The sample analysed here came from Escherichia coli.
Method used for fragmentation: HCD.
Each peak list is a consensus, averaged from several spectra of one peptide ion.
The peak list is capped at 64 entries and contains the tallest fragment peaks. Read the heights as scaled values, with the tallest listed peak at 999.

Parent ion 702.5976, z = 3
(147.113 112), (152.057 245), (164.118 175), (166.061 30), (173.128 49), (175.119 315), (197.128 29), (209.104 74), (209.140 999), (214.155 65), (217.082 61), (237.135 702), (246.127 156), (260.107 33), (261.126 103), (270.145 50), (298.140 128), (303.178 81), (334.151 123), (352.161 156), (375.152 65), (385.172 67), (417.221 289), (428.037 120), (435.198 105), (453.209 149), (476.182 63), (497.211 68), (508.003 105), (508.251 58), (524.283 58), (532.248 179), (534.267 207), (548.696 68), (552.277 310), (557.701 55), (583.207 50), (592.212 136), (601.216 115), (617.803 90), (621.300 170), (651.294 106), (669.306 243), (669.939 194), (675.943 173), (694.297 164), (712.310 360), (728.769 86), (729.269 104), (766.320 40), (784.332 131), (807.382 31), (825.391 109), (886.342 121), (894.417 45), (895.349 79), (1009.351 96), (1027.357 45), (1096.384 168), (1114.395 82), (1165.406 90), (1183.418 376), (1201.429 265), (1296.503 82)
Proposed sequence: HVDTVC(+57.02)ISS(+79.97)Y(+79.97)DHDNQR
Confidence in the match: 0.50
Alternative assignments: HVDTVC(+57.02)IS(+79.97)SY(+79.97)DHDNQR (0.45)
Localization is not certain.
Source protein: Xanthine-guanine phosphoribosyltransferase (gpt, P0A9M5)
Matched peaks, assuming the first: y1 = 175.12; a2 = 209.14; internal DT = 217.08; b2 = 237.14; internal VC(+57.02) = 260.11; y2 = 303.18; b3-H2O = 334.15; b3 = 352.16; y3 = 417.22; b4-H2O = 435.20; b4 = 453.21; internal DTVC(+57.02) = 476.18; a5 = 524.28; y4 = 532.25; b5-H2O = 534.27; y8-H3PO4^2+ = 548.70; b5 = 552.28; y9-H3PO4^2+ = 592.21; y5-H2O = 651.29; y5 = 669.31; precursor-H3PO4^3+ = 669.94; b6-H2O = 694.30; b6 = 712.31; y11-H3PO4^2+ = 728.77; y11-H3PO4^2+ isotope = 729.27; y6-H2O = 766.32; y6 = 784.33; b7-H2O = 807.38; b7 = 825.39; y14-H3PO4^2+ = 886.34; b8-H2O = 894.42; y7-H2O = 1009.35; y7 = 1027.36; y8-H3PO4 = 1096.38; y9-H3PO4 = 1183.42; y10-H3PO4 = 1296.50